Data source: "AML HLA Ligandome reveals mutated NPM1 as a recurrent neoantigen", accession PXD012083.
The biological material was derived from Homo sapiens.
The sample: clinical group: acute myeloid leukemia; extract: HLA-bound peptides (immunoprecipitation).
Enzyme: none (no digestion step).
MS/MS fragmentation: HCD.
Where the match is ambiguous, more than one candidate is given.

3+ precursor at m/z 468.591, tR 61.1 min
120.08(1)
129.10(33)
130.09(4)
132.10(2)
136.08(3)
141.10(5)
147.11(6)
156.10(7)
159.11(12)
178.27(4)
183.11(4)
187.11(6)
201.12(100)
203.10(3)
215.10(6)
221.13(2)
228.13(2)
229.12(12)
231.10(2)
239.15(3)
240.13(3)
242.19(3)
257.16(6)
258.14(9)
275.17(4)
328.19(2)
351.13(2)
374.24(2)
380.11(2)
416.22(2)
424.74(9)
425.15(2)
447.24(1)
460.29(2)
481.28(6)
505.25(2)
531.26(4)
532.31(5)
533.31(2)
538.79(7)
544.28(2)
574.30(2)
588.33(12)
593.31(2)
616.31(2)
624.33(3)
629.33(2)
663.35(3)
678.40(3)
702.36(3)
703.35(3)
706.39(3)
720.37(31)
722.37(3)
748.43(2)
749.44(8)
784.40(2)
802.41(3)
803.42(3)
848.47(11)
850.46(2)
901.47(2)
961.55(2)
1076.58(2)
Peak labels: 147.11 = y(1) | 275.17 = y(2) | 374.24 = y(3) | 532.31 = y(5) | 663.35 = y(6) | 720.37 = y(7) | 848.47 = y(8) | 424.74 = y(8)²⁺ | 961.55 = y(9) | 481.28 = y(9)²⁺ | 1076.58 = y(10) | 538.79 = y(10)²⁺ | 588.33 = y(11)²⁺ | 229.12 = b(2) | 328.19 = b(3) | 629.33 = b(12)²⁺ | 129.10 = y(1)-H2O | 130.09 = y(1)-NH3 | 257.16 = y(2)-H2O | 258.14 = y(2)-NH3 | 702.36 = y(7)-H2O | 703.35 = y(7)-NH3 | 416.22 = y(8)-NH3²⁺ | 201.12 = a(2) | 187.11 = internal-VD-CO | 215.10 = internal-VD | 228.13 = internal-VQ | 242.19 = internal-IK
Best hit: DIVDIKGMGTVQK
Assignment confidence: 0.99
Modifications: none | Calculated mass: 1402.7490 Da | Explained intensity: 73% | Protein match: Large ribosomal subunit protein eL21 (RPL21, P46778) | Residues: 38-50 | Taxon: Homo sapiens | Order not shown by the fragments: D1-I2, G9-T10